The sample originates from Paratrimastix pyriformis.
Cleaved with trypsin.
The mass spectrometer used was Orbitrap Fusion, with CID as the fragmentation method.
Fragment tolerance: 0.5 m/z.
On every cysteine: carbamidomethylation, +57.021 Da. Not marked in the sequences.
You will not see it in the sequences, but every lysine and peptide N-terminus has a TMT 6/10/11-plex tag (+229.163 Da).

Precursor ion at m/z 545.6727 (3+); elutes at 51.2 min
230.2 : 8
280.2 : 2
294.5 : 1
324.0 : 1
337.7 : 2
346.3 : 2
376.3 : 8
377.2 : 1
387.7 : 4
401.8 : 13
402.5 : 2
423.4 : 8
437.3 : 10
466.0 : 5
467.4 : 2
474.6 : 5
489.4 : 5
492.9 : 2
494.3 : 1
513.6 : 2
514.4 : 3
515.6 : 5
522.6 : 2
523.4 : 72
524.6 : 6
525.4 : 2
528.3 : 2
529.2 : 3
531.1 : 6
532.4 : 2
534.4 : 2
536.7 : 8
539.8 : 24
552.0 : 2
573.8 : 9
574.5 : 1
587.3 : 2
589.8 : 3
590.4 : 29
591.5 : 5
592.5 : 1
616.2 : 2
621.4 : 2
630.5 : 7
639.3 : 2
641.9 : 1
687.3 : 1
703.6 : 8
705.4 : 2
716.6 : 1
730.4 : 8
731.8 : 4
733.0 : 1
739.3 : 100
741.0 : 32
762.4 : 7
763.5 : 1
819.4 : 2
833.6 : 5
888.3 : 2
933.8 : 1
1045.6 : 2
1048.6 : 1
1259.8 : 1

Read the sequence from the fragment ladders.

From precursor m/z 545.6727 and charge 3+, the neutral mass comes to 1633.996 Da.

y ladder, starting at 19.018 for water plus a proton, read from the C-terminus:
y1 376.3: +357.3 = K(+229.16)
y2 489.4: +113.1 = L/I
y3 590.4: +101.0 = T
y4 705.4: +115.0 = D
y5 762.4: +57.0 = G
y6 833.6: +71.2 = A
y8 1048.6: +215.0 = possibly N + T, or Q + S (order not shown)
Step from the final y ion to the whole peptide (MH+): 586.4 = K(+229.16) with the terminal +229.16

b ladder (N-terminus first), start = proton (1.007):
b1 587.3: +586.3 = K(+229.16) with the terminal +229.16
b? 1045.6: +458.3 = possibly K(+229.16) + T (order not shown)
End of the b ladder to MH+ - H2O: 571.4 = an open gap

That gives K[215.0 Da]AGDTLK; these steps do not settle the rest. L = Leu or Ile.

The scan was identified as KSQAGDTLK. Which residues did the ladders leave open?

215.0: SQ, 215.091 by calculation
Calculated mass 1633.997 Da; observed 1633.996 Da.

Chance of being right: 99%
Annotation:
- 376.3: y(1)+
- 489.4: y(2)+
- 590.4: y(3)+
- 705.4: y(4)+
- 762.4: y(5)+
- 833.6: y(6)+
- 1048.6: y(8)+
- 587.3: b(1)+
- 337.7: b(2)++
- 401.8: b(3)++
- 437.3: b(4)++
- 466.0: b(5)++
- 1045.6: b(6)+
- 523.4: b(6)++
- 573.8: b(7)++
- 630.5: b(8)++
- 514.4: b(6)-H2O++
- 539.8: precursor-H2O+++
- 377.2: y(1)+ isotope
- 591.5: y(3)+ isotope
- 763.5: y(5)+ isotope